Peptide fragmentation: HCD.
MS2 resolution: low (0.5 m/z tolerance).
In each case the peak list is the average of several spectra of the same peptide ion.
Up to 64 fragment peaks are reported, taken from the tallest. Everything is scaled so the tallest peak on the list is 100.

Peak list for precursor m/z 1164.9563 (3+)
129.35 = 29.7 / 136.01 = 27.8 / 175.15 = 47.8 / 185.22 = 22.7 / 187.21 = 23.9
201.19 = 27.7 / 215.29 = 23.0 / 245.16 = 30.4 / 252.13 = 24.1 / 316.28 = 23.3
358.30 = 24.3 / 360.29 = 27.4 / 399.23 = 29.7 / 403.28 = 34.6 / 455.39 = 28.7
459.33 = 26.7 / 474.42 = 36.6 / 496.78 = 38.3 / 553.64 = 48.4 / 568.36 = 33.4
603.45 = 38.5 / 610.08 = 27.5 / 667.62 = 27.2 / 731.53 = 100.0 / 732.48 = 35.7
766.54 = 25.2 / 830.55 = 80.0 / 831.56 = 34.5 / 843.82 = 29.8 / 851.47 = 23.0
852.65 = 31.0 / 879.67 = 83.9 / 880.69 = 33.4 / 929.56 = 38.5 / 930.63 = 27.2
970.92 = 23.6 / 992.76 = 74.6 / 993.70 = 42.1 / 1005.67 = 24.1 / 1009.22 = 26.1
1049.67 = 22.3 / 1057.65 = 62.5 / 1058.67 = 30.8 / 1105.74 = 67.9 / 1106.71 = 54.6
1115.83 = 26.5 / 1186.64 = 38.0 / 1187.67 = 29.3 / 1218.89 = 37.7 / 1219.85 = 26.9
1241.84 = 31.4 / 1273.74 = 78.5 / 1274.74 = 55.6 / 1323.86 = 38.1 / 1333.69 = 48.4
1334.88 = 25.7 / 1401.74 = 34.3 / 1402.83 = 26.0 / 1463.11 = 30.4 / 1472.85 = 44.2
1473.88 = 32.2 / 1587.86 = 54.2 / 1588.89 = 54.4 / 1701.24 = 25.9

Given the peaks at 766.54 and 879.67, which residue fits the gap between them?
The residue mass of leucine or isoleucine (L/I) is 113.08, which matches the gap of 113.13.

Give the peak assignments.
m/z 731.53: y6
m/z 879.67: b8
m/z 830.55: y7
m/z 1273.74: y11
m/z 992.76: b9
m/z 1105.74: b10
m/z 1057.65: y9
m/z 1274.74: y11 13C
m/z 1106.71: b10 13C
m/z 1588.89: y14 13C
m/z 1587.86: y14
m/z 553.64: b10 2+
m/z 175.15: y1
m/z 1472.85: y13
m/z 993.70: b9 13C
m/z 929.56: y8
m/z 603.45: y5
m/z 1186.64: y10
m/z 1218.89: b11 or b23 2+
m/z 474.42: y4
m/z 732.48: y6 13C
m/z 403.28: y3
m/z 831.56: y7 13C
m/z 1401.74: y12
m/z 568.36: b5
m/z 880.69: b8 13C
m/z 1473.88: y13 13C
m/z 852.65: b16-H2O 2+
m/z 1058.67: y9 13C
m/z 1463.11: b13 or y27 2+
m/z 1187.67: y10 13C
m/z 610.08: b11 2+
m/z 667.62: b12 2+
m/z 930.63: y8 13C
m/z 1402.83: y12 13C
m/z 766.54: b7
m/z 185.22: b2

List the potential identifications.
- AIIRNPTILLLDEATSALDAQSEQVVQEALDR (prob. 99%)

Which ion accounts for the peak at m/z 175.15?
mz=175.15; ion=y1; description=the last residue (R), charge 1+

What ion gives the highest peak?
That peak, m/z 731.53, is y6: the last 6 residues (QEALDR), charge 1+.

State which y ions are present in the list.
y1, y3, y4, y5, y6, y7, y8, y9, y10, y11, y12, y13 and y14.

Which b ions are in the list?
b2, b5, b7, b8, b9, b10, b11 and b12.